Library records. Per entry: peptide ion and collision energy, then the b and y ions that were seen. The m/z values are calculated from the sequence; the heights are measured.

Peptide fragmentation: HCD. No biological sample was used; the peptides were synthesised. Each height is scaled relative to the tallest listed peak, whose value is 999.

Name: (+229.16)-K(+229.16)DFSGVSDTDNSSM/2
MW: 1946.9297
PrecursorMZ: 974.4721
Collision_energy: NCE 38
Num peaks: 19
150.058 130 y1
237.090 130 y2
324.122 10 y3
587.428 180 b1
590.342 190 b7++
647.856 999 b8++
698.380 100 b9++
702.455 350 b2
755.893 699 b10++
812.915 280 b11++
849.523 90 b3
856.431 60 b12++
899.947 10 b13++
936.555 100 b4
993.577 200 b5
1092.645 110 b6
1179.677 40 b7
1294.704 140 b8
1510.779 40 b10

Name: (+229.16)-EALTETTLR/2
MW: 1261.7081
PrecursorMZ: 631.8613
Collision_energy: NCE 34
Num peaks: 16
175.119 999 y1
288.203 130 y2
359.213 569 b1
389.251 40 y3
430.250 320 b2
490.298 639 y4
543.334 470 b3
619.341 120 y5
644.382 360 b4
720.389 230 y6
773.424 689 b5
833.473 250 y7
874.472 440 b6
904.510 659 y8
975.520 420 b7
1088.604 190 b8

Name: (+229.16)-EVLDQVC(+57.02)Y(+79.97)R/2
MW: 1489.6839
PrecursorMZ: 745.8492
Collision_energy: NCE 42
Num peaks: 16
175.119 490 y1
359.213 999 b1
418.149 140 y2
458.281 529 b2
571.365 270 b3
578.179 110 y3
677.248 80 y4
686.392 749 b4
805.306 120 y5
814.451 350 b5
913.519 100 b6
920.333 80 y6
1033.417 70 y7
1073.550 20 b7
1132.486 80 y8
1316.579 40 b8

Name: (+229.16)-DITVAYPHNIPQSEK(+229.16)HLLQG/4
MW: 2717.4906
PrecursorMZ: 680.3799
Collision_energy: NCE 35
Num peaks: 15
204.098 100 y2
345.197 300 b1
458.281 100 b2
559.329 300 b3
563.808 200 b8++
609.674 100 y14+++
620.830 500 b9++
658.397 599 b4
677.372 500 b10++
683.388 400 y10++
718.065 400 b15+++
729.434 999 b5
763.751 100 b16+++
865.481 100 y13++
892.498 500 b6

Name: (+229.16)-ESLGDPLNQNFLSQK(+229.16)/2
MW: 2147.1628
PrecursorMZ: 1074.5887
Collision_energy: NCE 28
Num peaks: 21
359.213 110 b1
376.276 130 y1
446.245 60 b2
504.334 70 y2
559.329 90 b3
591.366 140 y3
616.350 40 b4
704.450 60 y4
709.404 30 y10++
731.377 999 b5
851.519 40 y5
895.486 10 y14++
941.514 40 b7
965.562 40 y6
1055.557 30 b8
1093.620 40 y7
1183.616 20 b9
1207.663 30 y8
1417.800 220 y10
1444.727 10 b11
1557.811 10 b12

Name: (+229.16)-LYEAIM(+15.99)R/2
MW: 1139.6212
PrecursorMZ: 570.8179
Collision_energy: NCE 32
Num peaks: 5
175.119 999 y1
343.254 599 b1
635.360 400 b3
706.397 500 b4
819.481 400 b5

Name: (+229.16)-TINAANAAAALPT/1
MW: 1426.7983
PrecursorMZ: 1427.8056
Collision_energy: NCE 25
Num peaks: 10
444.302 20 b2
558.345 20 b3
629.382 40 b4
700.419 60 b5
814.462 80 b6
885.499 150 b7
956.536 210 b8
1027.573 250 b9
1098.610 509 b10
1211.695 999 b11

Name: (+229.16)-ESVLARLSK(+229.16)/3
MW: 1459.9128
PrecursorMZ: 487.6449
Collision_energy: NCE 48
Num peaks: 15
359.213 450 b1
366.750 20 y4++
376.276 370 y1
402.269 30 y5++
443.271 120 b6++
446.245 999 b2
458.811 30 y6++
463.308 699 y2
508.345 30 y7++
543.329 50 b8++
545.313 989 b3
551.861 80 y8++
576.392 330 y3
658.397 470 b4
729.434 150 b5

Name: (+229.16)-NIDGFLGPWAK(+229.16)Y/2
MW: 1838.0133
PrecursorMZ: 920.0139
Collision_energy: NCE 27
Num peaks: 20
344.213 180 b1
457.297 190 b2
539.339 150 y2
572.324 999 b3
610.376 120 y3
629.346 110 b4
748.411 80 y11++
776.414 330 b5
829.477 729 b11++
889.498 460 b6
893.508 340 y5
946.520 290 b7
950.530 699 y6
1063.614 290 y7
1210.682 70 y8
1229.652 90 b9
1267.704 909 y9
1300.689 100 b10
1382.731 220 y10
1495.815 70 y11

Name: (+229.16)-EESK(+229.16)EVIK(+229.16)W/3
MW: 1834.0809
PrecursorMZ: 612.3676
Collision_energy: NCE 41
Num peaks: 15
205.097 205 y1
359.213 589 b1
488.255 423 b2
531.298 948 b5++
562.355 999 y2
575.287 179 b3
580.832 679 b6++
637.374 500 b7++
674.424 320 y7++
675.439 474 y3
738.945 307 y8++
774.508 359 y4
903.550 295 y5
1061.588 435 b5
1160.656 230 b6